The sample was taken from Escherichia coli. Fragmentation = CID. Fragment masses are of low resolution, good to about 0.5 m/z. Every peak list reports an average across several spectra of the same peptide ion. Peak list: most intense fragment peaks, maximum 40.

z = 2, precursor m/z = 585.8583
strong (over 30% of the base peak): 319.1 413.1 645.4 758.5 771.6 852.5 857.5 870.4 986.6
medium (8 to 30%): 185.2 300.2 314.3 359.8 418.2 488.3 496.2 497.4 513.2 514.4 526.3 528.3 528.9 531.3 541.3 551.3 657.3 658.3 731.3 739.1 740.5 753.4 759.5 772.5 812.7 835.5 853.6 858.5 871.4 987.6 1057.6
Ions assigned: 319.1: y3 +TAK; 418.2: y4 +V; 531.3: y5 +L; 645.4: y6 +N; 758.5: y7 +I; 857.5: y8 +V; 986.6: y9 +E; 1057.6: y10 +A; 185.2: b2 +IA; 413.1: b4 +EV; 526.3: b5 +I; 753.4: b7 +NL; 852.5: b8 +V; 835.5: b8-NH3; 314.3: y6-H2O(2+) or b3; 759.5: y7+i; 853.6: b8+i; 858.5: y8+i; 987.6: y9+i
Sequences that fit:
1) IAEVINLVTAK (prob. 99%)
Elemental formula: C53H95N13O16; Matched intensity: 65%; Bonds covered: 8 of 10; Stretches of unproven order: T9-K11